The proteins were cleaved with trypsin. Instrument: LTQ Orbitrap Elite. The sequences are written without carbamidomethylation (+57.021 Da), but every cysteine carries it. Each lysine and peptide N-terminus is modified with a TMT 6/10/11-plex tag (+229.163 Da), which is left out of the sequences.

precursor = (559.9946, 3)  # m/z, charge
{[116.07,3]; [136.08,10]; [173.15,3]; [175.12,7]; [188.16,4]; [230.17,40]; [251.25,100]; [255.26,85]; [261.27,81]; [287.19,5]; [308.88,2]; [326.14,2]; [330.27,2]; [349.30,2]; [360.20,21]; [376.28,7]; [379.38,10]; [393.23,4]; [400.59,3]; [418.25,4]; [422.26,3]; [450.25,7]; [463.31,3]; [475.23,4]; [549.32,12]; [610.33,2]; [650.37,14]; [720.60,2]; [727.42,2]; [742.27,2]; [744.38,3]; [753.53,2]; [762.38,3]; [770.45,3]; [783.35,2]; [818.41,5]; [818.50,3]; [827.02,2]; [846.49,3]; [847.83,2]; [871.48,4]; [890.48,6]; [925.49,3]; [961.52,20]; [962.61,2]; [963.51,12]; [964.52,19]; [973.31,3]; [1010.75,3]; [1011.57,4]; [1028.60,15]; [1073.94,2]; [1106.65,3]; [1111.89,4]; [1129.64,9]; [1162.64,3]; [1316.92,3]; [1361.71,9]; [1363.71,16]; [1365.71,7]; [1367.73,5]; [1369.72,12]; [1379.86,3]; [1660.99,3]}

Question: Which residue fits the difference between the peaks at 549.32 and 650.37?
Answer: Taking the difference yields 101.05, in agreement with threonine (T), residue mass 101.05.

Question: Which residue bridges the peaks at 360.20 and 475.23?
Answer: The distance between the peaks is 115.03, which fits the residue mass of aspartate (D), 115.03.

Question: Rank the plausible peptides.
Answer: GYVTPVKDQGR
Probability correct: 99%

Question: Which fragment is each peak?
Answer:
  175.12 y1 +R
  360.20 y3 +QG
  475.23 y4 +D
  1028.60 y7 +PVK
  287.19 b1 +G
  450.25 b2 +Y
  549.32 b3 +V
  650.37 b4 +T
  846.49 b6 +PV
  1011.57 y7-NH3
  422.26 a2
  818.50 a6
  136.08 imm Y
  230.17 tag ion

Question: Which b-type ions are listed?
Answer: b1, b2, b3, b4 and b6.